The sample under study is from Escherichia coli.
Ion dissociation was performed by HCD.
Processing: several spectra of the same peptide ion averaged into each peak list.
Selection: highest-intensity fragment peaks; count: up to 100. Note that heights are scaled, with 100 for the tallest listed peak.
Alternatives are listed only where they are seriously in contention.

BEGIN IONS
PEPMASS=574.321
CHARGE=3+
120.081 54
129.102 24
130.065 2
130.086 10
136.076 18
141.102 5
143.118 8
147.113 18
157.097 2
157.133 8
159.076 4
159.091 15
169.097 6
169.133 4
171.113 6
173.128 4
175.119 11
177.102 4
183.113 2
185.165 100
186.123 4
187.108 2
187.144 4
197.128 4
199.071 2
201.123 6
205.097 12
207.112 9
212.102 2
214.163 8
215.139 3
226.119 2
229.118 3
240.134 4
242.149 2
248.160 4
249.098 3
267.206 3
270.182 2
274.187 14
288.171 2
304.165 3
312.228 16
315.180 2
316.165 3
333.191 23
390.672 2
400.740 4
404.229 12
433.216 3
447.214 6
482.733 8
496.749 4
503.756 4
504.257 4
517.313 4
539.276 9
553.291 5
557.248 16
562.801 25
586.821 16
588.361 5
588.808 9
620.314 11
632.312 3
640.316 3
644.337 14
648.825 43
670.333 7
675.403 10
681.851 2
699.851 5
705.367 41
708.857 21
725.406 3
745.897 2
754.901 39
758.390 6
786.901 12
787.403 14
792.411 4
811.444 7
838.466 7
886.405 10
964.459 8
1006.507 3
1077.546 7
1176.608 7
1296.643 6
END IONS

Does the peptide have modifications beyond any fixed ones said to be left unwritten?
Yes, record deamidation on N6.

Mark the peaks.
a2+ 185.17
y12++ 648.83
y13++ 705.37
y14++ 754.90
y10++ 562.80
y1-H2O+ 129.10
y2+ 333.19
y1+ 147.11
b3+ 312.23
imm. W 159.09
y3+ 404.23
y11++ 620.31
y1-NH3+ 130.09
internal IG-CO 143.12
y15++ 811.44
y12+ 1296.64
internal IG 171.11
y4+ 517.31
y2-NH3+ 316.17
y12-NH3++ 640.32
y6+ 725.41
y14-H2O++ 745.90
y2-H2O+ 315.18
internal VIG 270.18

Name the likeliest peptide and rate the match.
VLVIGN[+0.9840]GGREHALAWK (confidence 0.99)